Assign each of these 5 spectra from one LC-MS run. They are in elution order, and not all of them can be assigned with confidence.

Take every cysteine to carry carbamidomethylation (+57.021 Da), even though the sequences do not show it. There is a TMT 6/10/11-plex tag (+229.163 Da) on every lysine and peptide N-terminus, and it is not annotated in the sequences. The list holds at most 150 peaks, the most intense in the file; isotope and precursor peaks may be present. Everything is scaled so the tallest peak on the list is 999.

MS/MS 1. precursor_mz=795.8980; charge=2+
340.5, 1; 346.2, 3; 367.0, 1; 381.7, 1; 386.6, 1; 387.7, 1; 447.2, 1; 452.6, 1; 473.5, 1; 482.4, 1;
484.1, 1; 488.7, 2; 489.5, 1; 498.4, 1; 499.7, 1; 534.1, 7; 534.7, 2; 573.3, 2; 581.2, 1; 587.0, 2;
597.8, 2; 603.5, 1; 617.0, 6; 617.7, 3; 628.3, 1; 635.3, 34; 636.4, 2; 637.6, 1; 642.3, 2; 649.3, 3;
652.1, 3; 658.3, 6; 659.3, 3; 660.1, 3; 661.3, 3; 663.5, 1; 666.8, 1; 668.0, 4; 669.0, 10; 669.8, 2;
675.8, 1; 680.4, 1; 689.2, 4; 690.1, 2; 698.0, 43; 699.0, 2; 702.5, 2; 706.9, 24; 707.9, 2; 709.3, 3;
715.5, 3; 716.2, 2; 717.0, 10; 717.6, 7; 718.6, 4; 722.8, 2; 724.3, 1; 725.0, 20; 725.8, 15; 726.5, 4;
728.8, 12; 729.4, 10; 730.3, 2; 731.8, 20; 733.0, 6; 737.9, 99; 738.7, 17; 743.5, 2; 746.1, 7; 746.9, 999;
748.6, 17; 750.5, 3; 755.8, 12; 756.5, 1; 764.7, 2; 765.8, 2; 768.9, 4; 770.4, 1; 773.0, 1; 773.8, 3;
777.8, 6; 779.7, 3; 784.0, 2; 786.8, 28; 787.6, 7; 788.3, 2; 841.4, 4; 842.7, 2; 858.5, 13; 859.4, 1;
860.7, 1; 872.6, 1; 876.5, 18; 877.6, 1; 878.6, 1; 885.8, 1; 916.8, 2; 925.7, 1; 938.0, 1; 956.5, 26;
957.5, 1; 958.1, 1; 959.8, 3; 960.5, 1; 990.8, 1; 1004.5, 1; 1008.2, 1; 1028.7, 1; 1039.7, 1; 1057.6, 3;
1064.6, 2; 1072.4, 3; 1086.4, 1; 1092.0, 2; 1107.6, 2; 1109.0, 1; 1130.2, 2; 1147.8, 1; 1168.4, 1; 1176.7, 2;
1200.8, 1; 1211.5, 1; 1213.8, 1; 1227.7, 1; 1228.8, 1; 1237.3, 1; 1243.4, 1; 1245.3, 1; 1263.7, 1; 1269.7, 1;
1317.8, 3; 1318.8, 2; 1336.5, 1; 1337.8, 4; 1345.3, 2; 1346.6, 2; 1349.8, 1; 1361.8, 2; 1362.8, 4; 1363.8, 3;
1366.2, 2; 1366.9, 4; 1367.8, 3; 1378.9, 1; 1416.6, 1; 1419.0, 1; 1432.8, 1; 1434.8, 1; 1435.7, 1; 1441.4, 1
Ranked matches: {"SS(+79.97)KDTSTGGGR": "30%", "S(+79.97)SKDTSTGGGR": "25%"}
The site of the modification is ambiguous.
Annotated peaks, assuming the first:
635.3  y7
956.5  b4
746.9  p-98(2+)
786.8  p-18(2+)
636.4  y7+i
957.5  b4+i

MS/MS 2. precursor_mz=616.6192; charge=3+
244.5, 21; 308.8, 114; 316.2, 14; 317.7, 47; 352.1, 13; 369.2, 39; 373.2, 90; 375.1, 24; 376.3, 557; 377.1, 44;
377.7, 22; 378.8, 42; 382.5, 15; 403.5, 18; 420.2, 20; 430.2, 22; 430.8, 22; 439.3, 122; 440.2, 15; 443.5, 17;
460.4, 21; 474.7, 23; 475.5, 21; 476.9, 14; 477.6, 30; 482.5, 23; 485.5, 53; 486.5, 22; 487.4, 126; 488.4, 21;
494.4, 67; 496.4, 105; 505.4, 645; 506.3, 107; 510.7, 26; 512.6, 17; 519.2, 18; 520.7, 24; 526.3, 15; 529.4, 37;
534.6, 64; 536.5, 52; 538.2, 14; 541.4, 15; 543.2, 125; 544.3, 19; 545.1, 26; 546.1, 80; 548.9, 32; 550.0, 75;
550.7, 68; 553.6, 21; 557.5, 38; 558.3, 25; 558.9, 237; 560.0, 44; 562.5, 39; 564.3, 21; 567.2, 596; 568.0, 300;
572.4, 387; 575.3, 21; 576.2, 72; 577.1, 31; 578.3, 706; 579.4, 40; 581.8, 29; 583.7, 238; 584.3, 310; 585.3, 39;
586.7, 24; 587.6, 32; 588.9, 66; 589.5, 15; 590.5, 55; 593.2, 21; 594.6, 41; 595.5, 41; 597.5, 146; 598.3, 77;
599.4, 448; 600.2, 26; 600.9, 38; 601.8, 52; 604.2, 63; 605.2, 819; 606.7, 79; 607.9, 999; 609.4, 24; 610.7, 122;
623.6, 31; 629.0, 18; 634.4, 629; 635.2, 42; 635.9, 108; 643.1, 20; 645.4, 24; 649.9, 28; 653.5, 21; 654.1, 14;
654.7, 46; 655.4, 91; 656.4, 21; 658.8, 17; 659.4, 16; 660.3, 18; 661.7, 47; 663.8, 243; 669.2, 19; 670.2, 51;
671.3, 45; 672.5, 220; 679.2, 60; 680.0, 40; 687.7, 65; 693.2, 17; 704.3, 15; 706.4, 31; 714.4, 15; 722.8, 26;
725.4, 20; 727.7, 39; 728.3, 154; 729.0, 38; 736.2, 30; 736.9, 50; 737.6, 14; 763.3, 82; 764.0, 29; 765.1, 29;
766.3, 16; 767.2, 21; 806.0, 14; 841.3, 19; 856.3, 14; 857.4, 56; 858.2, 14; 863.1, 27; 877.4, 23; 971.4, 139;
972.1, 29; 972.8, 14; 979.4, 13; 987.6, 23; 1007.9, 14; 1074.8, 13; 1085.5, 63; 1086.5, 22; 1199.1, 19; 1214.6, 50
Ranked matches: {"TGS(+79.97)STNNNEEEK": "40%", "TGSST(+79.97)NNNEEEK": "35%", "TGSS(+79.97)TNNNEEEK": "15%", "T(+79.97)GSSTNNNEEEK": "5%"}
The site of the modification is ambiguous.
Source protein: Gamma-aminobutyric acid type B receptor subunit 1 (Gabbr1, Q9WV18) | Species: Mus musculus
Annotated peaks, assuming the first:
376.3  y1
505.4  y2
634.4  y3
763.3  y4
877.4  y5
439.3  y5(2+)
496.4  y6(2+)
857.4  b6
971.4  b7
1085.5  b8
543.2  b8(2+)
1214.6  b9
607.9  b9(2+)
672.5  b10(2+)
645.4  b5-98
987.6  b8-98
558.9  b9-98(2+)
487.4  y6-18(2+) or y2-18
584.3  p-98(3+)
610.7  p-18(3+)
377.1  y1+i
506.3  y2+i
858.2  b6+i
1086.5  b8+i

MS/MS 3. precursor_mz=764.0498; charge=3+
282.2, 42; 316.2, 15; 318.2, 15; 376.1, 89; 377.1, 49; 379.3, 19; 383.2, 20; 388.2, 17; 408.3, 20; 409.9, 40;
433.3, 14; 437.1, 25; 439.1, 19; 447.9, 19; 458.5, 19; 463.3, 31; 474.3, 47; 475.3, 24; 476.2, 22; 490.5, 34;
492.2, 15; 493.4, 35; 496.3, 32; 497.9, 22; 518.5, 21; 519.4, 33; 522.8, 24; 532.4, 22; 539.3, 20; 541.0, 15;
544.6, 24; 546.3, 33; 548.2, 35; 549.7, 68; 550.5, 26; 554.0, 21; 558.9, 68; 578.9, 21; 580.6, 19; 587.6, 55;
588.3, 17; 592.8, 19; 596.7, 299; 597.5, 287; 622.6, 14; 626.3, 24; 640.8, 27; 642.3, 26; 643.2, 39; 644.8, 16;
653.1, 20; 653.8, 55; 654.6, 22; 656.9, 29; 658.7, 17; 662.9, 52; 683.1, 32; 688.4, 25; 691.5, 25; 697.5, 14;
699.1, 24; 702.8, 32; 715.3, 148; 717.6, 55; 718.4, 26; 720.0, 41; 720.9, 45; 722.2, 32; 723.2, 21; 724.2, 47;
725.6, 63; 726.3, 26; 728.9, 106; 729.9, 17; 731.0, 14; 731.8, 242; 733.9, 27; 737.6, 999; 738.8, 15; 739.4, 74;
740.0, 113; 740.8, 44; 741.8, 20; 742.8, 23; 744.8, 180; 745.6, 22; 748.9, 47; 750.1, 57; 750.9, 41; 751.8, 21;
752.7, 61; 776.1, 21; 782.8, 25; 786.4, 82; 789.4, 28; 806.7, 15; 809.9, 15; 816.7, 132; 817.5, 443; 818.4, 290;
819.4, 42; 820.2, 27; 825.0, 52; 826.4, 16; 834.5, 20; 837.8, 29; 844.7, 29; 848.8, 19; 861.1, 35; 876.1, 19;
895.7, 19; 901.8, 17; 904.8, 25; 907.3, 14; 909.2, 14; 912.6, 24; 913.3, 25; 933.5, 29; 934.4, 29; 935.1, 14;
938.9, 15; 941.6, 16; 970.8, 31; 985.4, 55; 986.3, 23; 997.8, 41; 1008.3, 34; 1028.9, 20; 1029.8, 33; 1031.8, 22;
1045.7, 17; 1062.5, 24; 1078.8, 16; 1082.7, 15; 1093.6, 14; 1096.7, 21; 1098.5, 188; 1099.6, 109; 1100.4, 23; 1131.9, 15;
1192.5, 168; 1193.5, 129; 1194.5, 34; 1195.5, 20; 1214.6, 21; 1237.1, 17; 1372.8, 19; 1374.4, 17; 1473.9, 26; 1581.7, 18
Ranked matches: {"SSDQAVPAIPTS(+79.97)NSYSK": "65%", "SSDQAVPAIPT(+79.97)SNSYSK": "15%", "SSDQAVPAIPTSNS(+79.97)YSK": "10%"}
The site of the modification is ambiguous.
Source protein: Serine/threonine-protein kinase MARK2 (Mark2, Q05512) | Species: Mus musculus
Annotated peaks, assuming the first:
463.3  y2
626.3  y3
1192.5  y8
596.7  y8(2+)
737.6  y11(2+)
817.5  b6
985.4  b8
1098.5  b9
376.1  y1 or a2
728.9  y11-17(2+) or y11-18(2+)
731.8  p-98(3+)
818.4  b6+i
986.3  b8+i
1099.6  b9+i
1193.5  y8+i

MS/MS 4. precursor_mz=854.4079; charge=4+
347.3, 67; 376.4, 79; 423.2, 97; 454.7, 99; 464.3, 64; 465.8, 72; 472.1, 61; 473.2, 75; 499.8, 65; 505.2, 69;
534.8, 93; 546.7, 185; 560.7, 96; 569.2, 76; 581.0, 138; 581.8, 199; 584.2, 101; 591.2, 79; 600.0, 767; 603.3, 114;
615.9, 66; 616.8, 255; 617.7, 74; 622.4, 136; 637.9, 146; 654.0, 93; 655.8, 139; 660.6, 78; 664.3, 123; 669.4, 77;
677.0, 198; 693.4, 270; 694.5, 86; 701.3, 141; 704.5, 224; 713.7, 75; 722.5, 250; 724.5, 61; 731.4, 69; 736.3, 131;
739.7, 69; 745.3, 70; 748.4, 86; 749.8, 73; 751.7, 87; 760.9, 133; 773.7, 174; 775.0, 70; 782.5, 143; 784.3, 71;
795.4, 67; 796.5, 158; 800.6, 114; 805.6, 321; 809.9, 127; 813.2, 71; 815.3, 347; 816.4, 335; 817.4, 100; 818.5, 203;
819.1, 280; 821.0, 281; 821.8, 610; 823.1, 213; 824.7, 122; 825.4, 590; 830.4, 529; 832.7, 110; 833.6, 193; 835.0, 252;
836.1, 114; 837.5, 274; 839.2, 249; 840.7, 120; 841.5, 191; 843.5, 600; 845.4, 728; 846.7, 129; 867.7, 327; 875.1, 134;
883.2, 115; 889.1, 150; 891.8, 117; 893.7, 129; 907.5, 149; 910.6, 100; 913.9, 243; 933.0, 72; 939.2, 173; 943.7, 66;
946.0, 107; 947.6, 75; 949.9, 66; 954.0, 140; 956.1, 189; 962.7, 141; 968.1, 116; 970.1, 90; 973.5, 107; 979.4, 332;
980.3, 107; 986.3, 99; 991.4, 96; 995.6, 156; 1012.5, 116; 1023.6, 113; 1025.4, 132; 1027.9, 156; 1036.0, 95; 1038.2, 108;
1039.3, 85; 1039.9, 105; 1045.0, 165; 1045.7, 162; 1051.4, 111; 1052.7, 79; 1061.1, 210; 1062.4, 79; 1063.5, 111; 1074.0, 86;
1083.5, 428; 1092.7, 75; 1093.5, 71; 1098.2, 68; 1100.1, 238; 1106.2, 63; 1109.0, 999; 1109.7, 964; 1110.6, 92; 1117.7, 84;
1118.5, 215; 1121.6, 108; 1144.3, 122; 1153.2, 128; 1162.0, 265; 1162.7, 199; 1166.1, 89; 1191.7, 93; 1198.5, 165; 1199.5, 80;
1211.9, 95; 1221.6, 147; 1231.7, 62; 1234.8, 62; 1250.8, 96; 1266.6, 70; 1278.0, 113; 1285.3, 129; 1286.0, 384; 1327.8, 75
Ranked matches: {"FTIDSDAISASS(+79.97)PEKEPQQPAGGGDTDR": "70%", "FTIDSDAISAS(+79.97)SPEKEPQQPAGGGDTDR": "20%", "FTIDSDAIS(+79.97)ASSPEKEPQQPAGGGDTDR": "10%"}
The site of the modification is ambiguous.
Source protein: Rho guanine nucleotide exchange factor TIAM1 (Tiam1, Q60610) | Species: Mus musculus
Annotated peaks, assuming the first:
748.4  y8
845.4  y9
973.5  y10
1198.5  y12
600.0  y12(2+)
907.5  y15(2+)
956.1  y16(2+)
1118.5  y19(2+)
1162.0  y20(2+)
979.4  b7
1092.7  b8
1250.8  b10
1221.6  b18(2+)
1286.0  b19(2+)
995.6  b15-98(2+)
1109.0  b16(2+) or b17-98(2+)
830.4  p-98(4+)
980.3  b7+i
1199.5  y12+i

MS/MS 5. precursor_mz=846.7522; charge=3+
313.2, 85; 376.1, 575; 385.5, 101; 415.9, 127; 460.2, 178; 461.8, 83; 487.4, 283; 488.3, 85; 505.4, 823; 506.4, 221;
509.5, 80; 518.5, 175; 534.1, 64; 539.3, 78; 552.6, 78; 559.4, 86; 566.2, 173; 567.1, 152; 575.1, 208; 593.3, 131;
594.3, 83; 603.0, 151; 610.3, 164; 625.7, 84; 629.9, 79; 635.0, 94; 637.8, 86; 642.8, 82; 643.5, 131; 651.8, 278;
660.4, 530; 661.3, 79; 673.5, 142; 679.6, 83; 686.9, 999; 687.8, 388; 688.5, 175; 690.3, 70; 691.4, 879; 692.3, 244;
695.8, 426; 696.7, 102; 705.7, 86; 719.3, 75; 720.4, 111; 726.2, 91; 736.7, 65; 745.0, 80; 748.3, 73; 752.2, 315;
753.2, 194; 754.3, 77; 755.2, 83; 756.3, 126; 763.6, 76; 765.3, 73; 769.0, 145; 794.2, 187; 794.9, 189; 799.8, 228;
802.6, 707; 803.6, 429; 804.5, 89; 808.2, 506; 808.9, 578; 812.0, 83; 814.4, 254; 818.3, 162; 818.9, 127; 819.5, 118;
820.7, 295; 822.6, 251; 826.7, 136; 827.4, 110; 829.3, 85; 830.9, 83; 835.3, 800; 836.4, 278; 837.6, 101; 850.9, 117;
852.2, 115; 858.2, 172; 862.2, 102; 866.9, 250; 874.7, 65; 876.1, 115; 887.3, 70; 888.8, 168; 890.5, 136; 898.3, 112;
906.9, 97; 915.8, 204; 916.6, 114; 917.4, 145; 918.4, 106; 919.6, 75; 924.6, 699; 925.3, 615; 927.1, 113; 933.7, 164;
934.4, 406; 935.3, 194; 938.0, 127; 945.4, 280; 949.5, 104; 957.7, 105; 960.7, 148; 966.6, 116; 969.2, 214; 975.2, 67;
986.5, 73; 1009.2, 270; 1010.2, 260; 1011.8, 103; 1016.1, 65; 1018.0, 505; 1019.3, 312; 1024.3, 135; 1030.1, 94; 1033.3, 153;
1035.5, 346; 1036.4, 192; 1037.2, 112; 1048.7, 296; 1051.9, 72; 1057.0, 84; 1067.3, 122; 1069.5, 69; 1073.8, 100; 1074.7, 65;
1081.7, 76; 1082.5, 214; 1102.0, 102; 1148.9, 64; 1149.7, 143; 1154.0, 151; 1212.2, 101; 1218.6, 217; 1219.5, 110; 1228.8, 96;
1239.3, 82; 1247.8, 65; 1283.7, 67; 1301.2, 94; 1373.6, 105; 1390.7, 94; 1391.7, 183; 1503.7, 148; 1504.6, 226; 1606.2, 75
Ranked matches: {"TFLET(+79.97)STETALTNEWEK": "35%", "TFLETS(+79.97)TETALTNEWEK": "25%", "TFLETSTET(+79.97)ALTNEWEK": "20%", "TFLETST(+79.97)ETALTNEWEK": "10%"}
The site of the modification is ambiguous.
Source protein: Band 4.1-like protein 3 (Epb41l3, Q9WV92) | Species: Mus musculus
Annotated peaks, assuming the first:
376.1  y1
505.4  y2
691.4  y3
934.4  y5
1035.5  y6
819.5  y12(2+)
720.4  b4
1218.6  b8
660.4  b9(2+)
1390.7  b10
695.8  b10(2+)
1503.7  b11
752.2  b11(2+)
924.6  b14(2+)
890.5  b6-98
686.9  b10-18(2+)
1033.3  b16-98(2+)
610.3  y8(2+) or b8(2+)
814.4  p-98(3+)
506.4  y2+i
692.3  y3+i
935.3  y5+i
1036.4  y6+i

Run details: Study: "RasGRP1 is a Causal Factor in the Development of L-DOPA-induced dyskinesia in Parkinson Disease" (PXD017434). Organism of origin: Mus musculus. Sample details: material: striatum; treatment: L-DOPA; extract: phosphopeptide enrichment (Fe-NTA). The proteins were cleaved with trypsin. Fragmentation by CID; spectra measured on Orbitrap Fusion. MS2 resolution: low (0.5 m/z tolerance).